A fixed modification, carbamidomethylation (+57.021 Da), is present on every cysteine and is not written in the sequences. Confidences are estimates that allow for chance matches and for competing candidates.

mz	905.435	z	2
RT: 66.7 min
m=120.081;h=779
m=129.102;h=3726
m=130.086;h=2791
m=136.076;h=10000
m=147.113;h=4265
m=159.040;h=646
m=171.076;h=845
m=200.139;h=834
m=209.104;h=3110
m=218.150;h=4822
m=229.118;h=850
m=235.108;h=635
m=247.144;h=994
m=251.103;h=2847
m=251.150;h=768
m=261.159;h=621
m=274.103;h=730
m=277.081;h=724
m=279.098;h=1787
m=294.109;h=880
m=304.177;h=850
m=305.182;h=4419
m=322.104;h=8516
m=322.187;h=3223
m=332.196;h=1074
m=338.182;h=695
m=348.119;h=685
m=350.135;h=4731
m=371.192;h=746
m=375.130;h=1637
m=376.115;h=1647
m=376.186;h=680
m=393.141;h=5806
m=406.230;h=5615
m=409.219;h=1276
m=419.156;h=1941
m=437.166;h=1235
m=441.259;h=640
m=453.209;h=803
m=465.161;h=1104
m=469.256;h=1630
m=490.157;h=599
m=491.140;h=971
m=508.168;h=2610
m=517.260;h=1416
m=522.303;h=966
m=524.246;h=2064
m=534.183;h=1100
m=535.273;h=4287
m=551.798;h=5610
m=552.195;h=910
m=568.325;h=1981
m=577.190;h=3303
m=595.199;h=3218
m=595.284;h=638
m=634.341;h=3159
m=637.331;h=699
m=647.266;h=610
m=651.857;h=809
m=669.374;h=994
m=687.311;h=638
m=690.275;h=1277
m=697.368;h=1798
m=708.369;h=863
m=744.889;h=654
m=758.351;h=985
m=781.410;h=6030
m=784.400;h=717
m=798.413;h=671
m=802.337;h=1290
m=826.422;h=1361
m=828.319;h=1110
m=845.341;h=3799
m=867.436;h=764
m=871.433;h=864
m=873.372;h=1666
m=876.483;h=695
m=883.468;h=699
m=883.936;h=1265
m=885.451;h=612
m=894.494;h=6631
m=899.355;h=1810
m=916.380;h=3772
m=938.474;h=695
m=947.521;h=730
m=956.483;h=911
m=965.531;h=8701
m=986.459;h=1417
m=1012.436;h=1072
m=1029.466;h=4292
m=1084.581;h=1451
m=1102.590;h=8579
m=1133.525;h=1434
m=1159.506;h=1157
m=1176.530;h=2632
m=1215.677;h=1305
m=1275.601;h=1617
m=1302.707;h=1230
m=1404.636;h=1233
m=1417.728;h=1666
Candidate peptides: {"[+43.0058]-DYADSIHAIFVETSAK": 0.99}
Modifications: carbamylation on the N-terminus
Formula: C80H120N20O28
Matched intensity: 77%
Bond coverage: 15 of 15
Protein: Ras-related protein Rab-22A (RAB22A, Q9UL26)
Organism: Homo sapiens
Residues the ladder does not order: none
What each peak is: 120.081: immonium F, 129.102: y1-H2O+, 130.086: y1-NH3+, 136.076: immonium Y, 147.113: y1+, 159.040: b1+, 200.139: y2-H2O+, 209.104: int HA, 218.150: y2+, 229.118: int VE, 235.108: int YA, 247.144: int FV, 251.150: int IH, 261.159: int IF, 274.103: int ADS, 294.109: a2+, 305.182: y3+, 322.104: b2+, 322.187: int IHA, 332.196: int AIF, 338.182: int SIH, 350.135: int YAD, 375.130: b3-H2O+, 376.186: int FVE, 393.141: b3+, 406.230: y4+, 409.219: int SIHA, 437.166: int YADS, 453.209: int DSIH, 469.256: int HAIF, 490.157: b4-H2O+, 508.168: b4+, 517.260: y5-H2O+, 535.273: y5+, 551.798: y10++, 577.190: b5-H2O+, 595.199: b5+, 634.341: y6+, 651.857: y12++, 690.275: b6-H2O+, 744.889: y14++, 781.410: y7+, 826.422: y15++, 845.341: b7+, 876.483: y8-H2O+, 894.494: y8+, 916.380: b8+, 947.521: y9-H2O+, 965.531: y9+, 1029.466: b9+, 1084.581: y10-H2O+, 1102.590: y10+, 1176.530: b10+, 1215.677: y11+, 1275.601: b11+, 1302.707: y12+, 1404.636: b12+, 1417.728: y13+

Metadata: organism=Homo sapiens. Sample details: clinical group: histologically normal; time: adult; material: CD4+ T cells; extract: basic reversed-phase peptide fractionation; method: basic reversed-phase fractionation, LTQ Orbitrap Elite; fraction: 12. Peptides were produced with trypsin as the protease. The fragmentation method was HCD.